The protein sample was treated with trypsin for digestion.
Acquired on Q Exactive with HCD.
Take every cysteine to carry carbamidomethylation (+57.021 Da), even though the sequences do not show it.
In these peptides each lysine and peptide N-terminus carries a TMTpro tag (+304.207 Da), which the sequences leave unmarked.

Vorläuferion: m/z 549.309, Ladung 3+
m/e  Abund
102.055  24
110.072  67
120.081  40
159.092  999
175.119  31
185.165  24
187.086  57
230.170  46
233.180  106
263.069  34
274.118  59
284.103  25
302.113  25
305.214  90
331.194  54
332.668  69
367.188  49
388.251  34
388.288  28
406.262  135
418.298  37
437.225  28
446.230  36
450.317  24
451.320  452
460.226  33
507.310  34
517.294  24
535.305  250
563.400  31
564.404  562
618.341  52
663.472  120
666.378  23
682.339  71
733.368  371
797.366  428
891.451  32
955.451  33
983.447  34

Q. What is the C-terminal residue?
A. Lysine, written K.

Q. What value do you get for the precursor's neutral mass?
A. 1644.905 Da, calculated as (m/z − 1.00728) × 3.

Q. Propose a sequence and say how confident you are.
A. TEM[Oxidation]DWVLK
Reliability: near certain, 99%

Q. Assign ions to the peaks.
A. imm(W) at 159.092, y2 at 564.404, y1 at 451.320, b4 at 797.366, b4-CH4SO at 733.368, b2 at 535.305, b1 at 406.262, y3 at 663.472, tag ion at 305.214, b3 at 682.339, int. DW-CO at 274.118, b3-CH4SO at 618.341, b5 at 983.447, int. M[Oxidation]D at 263.069, a2 at 507.310, a5 at 955.451, int. DW at 302.113, imm(E) at 102.055, b2-H2O at 517.294

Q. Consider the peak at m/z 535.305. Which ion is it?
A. The peak at m/z 535.305 belongs to b2, i.e. the first 2 residues (TE), charge 1+.

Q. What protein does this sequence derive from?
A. Heterogeneous nuclear ribonucleoprotein F (HNRNPF, P52597), residues 91 to 98.

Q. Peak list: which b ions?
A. b1, b2, b3, b4 and b5.

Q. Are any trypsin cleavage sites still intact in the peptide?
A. None present.